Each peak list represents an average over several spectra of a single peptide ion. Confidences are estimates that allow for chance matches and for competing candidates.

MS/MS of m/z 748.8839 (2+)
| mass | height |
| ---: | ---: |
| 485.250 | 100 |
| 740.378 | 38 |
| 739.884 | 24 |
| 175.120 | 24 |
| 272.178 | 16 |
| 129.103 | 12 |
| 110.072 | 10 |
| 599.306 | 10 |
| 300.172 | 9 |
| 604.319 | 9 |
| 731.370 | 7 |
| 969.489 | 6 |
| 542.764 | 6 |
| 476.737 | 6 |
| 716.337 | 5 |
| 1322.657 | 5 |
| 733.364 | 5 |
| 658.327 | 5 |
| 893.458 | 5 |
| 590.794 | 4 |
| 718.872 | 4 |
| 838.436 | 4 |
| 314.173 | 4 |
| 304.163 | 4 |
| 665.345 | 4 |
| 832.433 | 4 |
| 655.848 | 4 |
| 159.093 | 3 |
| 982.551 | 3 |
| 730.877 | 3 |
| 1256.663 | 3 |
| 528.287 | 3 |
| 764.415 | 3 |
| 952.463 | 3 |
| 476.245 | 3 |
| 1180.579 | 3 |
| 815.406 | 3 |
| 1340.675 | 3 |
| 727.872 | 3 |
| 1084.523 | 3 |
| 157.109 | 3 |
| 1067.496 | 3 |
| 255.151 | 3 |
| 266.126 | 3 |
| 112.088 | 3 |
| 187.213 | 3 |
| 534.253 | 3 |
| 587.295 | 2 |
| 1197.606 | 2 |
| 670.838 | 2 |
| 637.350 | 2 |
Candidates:
1) WILDHVEGSRER, 0.99
Modified residues: none
Molecular formula: C65H101N21O20
Share of listed intensity explained: 84%
Bonds covered: 9 of 11
What each peak is:
  110.072 immonium H
  112.088 immonium R-NH3
  157.109 y1-H2O
  159.093 immonium W
  175.120 y1
  272.178 a2
  300.172 b2
  304.163 y2
  476.245 y8-H2O++
  476.737 y8-NH3++
  485.250 y8++
  528.287 b4
  534.253 y9-NH3++
  542.764 y9++
  587.295 y5-NH3
  590.794 y10-NH3++
  599.306 y10++
  604.319 y5
  637.350 a5
  655.848 y11++
  665.345 b5
  716.337 y6-NH3
  733.364 y6
  739.884 parent-H2O++
  740.378 parent-NH3++
  764.415 b6
  815.406 y7-NH3
  832.433 y7
  893.458 b7
  952.463 y8-NH3
  969.489 y8
  1067.496 y9-NH3
  1084.523 y9
  1180.579 y10-NH3
  1197.606 y10
  1322.657 b11

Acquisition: The specimen is from Escherichia coli. Method used for fragmentation: HCD.